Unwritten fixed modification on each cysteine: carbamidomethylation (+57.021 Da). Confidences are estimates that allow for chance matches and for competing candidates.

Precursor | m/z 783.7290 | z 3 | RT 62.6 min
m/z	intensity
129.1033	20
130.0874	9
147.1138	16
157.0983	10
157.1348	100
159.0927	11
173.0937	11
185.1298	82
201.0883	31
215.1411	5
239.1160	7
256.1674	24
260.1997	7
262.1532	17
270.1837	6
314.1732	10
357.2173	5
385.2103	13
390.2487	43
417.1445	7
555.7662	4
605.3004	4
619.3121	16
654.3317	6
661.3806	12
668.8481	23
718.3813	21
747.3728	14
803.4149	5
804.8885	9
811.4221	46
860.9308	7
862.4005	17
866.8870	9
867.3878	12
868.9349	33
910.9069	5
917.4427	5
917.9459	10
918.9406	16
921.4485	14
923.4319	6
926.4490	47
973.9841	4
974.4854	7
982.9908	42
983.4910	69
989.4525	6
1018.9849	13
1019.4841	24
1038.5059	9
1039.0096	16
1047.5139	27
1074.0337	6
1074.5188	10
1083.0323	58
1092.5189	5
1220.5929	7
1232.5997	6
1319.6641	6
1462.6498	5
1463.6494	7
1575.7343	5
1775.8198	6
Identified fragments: y1 +K (147.1138), y3 +SR (390.2487), y5 +RD (661.3806), y10²⁺ (619.3121), y11²⁺ +V (668.8481), y12²⁺ +V (718.3813), y13²⁺ +W (811.4221), y14²⁺ +D (868.9349), y15²⁺ +D (926.4490), y16²⁺ +L (982.9908), y17²⁺ +E (1047.5139), y18²⁺ +A (1083.0323), b2 +AL (185.1298), b3 +A (256.1674), b4 +E (385.2103), y1-H2O (129.1033), y1-NH3 (130.0874), y10-NH3 (1220.5929), y11-NH3 (1319.6641), y15-H2O²⁺ (917.4427), y16-H2O²⁺ (973.9841), y16-NH3²⁺ (974.4854), y17-H2O²⁺ (1038.5059), y17-NH3²⁺ (1039.0096), y18-H2O²⁺ (1074.0337), y18-NH3²⁺ (1074.5188), a2 (157.1348), a4 (357.2173), int. VG (157.0983), int. AE-CO (173.0937), int. AE (201.0883), int. LAE (314.1732), int. DDW (417.1445), imm(W) (159.0927), y15-H2O²⁺ iso1 (917.9459), y16²⁺ iso1 (983.4910)
Possible identities:
* ALAELDDWVVGAWFDRDSRK: 99%
Modified residues: none | Molecular formula: C106H157N29O32 | Calculated mass: 2348.1549 Da | Share of listed intensity explained: 78% | Bonds covered: 12 of 19 | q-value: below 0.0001 | From protein: Eukaryotic translation initiation factor 3 subunit C (LOC113503061, A0A7E5WK01) | Position in protein: 106-125

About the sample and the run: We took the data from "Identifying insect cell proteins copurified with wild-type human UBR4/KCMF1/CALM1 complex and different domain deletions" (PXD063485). Material from Trichoplusia ni was analysed. Complexes overexpressed in High Five cells, purified by HisTrap and size-exclusion chromatography; in-solution urea denaturation, DTT/IAA, digestion with trypsin, LysC or AspN (semi-specific N-terminal search); Orbitrap Exploris 480. Experimental condition: strain: High Five cells; material: purified recombinant human UBR4/KCMF1/CALM1 complex with copurified insect proteins; extract: HisTrap affinity and size-exclusion purification. The proteins underwent trypsin digestion. Instrument and fragmentation method: Orbitrap Exploris 480, HCD.